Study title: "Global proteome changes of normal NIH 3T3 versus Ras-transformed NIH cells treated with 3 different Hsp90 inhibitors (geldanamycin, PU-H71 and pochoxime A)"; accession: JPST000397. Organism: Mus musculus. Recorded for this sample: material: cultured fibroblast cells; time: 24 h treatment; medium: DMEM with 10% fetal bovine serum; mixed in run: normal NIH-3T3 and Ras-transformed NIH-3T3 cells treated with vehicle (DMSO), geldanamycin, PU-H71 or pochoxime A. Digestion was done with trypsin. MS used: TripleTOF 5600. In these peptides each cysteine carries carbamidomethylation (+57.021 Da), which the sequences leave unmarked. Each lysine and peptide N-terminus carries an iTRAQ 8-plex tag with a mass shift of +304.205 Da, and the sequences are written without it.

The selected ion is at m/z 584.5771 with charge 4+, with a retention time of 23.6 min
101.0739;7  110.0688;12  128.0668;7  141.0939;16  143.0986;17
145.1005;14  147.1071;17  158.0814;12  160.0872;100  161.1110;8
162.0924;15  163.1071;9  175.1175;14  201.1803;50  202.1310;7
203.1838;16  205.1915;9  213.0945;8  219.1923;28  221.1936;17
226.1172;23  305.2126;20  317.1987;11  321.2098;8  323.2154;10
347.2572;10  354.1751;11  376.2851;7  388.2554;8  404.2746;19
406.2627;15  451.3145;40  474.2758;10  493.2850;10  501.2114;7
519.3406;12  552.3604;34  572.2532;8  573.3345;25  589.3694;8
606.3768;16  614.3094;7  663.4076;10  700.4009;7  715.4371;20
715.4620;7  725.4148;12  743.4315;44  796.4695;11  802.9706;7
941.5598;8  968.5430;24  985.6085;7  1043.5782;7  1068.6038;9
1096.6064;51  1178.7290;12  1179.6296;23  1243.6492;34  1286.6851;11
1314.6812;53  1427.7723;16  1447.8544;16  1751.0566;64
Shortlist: {"TLSHPQQM(ox)ALLDQTK": 0.99}
Modified residues: oxidation on M8; Calculated mass: 2334.2827 Da; Order taken from the database: P5-Q6, L11-Q13
Peaks accounted for:
y1+: 451.3145
y2+: 552.3604
b1+: 406.2627
b2+: 519.3406
b3+: 606.3768
b4+: 743.4315
b6+: 968.5430
b7+: 1096.6064
b8+: 1243.6492
b9+: 1314.6812
b10+: 1427.7723
y3-NH3+: 663.4076
b4-H2O+: 725.4148
a4+: 715.4371
a7+: 1068.6038
a9+: 1286.6851
PQQ internal: 354.1751
PQQM(ox) internal: 501.2114
PQQM(ox)A internal: 572.2532
imm(H): 110.0688
cleaved tag: 305.2126